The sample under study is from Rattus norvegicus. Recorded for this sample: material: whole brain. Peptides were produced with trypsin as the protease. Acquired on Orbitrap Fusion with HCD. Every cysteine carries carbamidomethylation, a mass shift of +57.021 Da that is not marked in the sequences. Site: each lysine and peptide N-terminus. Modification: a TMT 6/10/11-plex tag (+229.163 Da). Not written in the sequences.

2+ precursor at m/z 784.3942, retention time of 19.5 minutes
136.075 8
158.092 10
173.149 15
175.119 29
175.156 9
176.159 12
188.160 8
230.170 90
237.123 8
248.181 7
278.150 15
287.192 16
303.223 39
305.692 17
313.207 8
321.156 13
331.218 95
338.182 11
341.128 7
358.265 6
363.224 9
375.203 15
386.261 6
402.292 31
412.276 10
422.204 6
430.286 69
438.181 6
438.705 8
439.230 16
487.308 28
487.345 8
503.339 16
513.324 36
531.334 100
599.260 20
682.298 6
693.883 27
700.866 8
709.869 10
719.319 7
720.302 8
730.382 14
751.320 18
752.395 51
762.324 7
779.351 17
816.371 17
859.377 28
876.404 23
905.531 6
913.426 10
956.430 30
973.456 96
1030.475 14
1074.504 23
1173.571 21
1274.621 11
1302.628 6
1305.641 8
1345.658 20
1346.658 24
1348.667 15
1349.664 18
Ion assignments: 175.119 y1 | 338.182 y2 | 439.230 y3 | 599.260 y4 | 331.218 b1 | 430.286 b2 | 531.334 b3 | 158.092 y1-NH3 | 321.156 y2-NH3 | 422.204 y3-NH3 | 682.298 y5-CH4SO | 779.351 y6-CH4SO | 876.404 y7-CH4SO | 973.456 y8-CH4SO | 1074.504 y9-CH4SO | 1173.571 y10-CH4SO | 412.276 b2-H2O | 513.324 b3-H2O | 905.531 b7-CH4SO | 303.223 a1 | 402.292 a2 | 503.339 a3 | 752.395 p-CH4SO(2+) | 136.075 immonium Y | 230.170 whole tag
Possible identities:
1) TVTPPPM(ox)CTYR 0.99
Modified residues: oxidation on M7
Monoisotopic mass: 1566.7737 Da
Error: +0.1 ppm
Intensity explained: 63%
Bond coverage: 7 of 10
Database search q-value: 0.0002
Stretches of unproven order: P4-M7